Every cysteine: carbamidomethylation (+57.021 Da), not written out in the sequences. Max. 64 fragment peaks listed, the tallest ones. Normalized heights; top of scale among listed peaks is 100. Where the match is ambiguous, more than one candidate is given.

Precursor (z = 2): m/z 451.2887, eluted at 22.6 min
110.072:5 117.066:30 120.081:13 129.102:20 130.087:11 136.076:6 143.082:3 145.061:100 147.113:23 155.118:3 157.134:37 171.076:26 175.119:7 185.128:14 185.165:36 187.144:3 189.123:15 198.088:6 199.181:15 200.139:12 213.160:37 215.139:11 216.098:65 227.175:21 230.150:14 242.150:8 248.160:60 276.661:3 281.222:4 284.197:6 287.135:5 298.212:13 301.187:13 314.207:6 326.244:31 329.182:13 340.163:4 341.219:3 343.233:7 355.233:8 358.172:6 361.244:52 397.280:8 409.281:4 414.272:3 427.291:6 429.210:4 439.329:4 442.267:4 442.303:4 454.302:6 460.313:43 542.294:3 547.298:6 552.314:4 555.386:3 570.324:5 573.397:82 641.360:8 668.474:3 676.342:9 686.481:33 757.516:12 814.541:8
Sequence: SGAIIVLTK
Confidence in the match: 0.99
PTMs: none
Formula: C41H76N10O12
Calculated mass: 900.5644 Da
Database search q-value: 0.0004
Taxon: Homo sapiens
Specificity: one end was not made by the enzyme
Fragment matches:
mz,ion
117.07,a2
129.10,y1-H2O
130.09,y1-NH3
145.06,b2
147.11,y1
157.13,int(AI-CO)
185.13,int(AI)
185.17,int(IV-CO)
187.14,int(LT-CO)
198.09,b3-H2O
199.18,int(II-CO)
213.16,int(IV)
215.14,int(LT)
216.10,b3
227.18,int(II)
230.15,y2-H2O
242.15,int(GAI)
248.16,y2
298.21,int(AII)
301.19,a4
314.21,int(VLT)
326.24,int(IIV)
329.18,b4
343.23,y3-H2O
355.23,int(GAII)
361.24,y3
397.28,int(AIIV)
414.27,a5
427.29,int(IVLT)
439.33,int(IIVL)
442.27,b5
442.30,y4-H2O
460.31,y4
555.39,y5-H2O
573.40,y5
668.47,y6-H2O
686.48,y6
757.52,y7
814.54,y8

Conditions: Taxon: Homo sapiens. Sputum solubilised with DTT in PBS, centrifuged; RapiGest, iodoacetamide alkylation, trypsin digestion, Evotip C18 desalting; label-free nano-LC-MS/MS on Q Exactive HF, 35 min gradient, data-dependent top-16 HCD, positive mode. Sample details: material: sputum. The digesting enzyme was trypsin. Instrument | Q Exactive HF.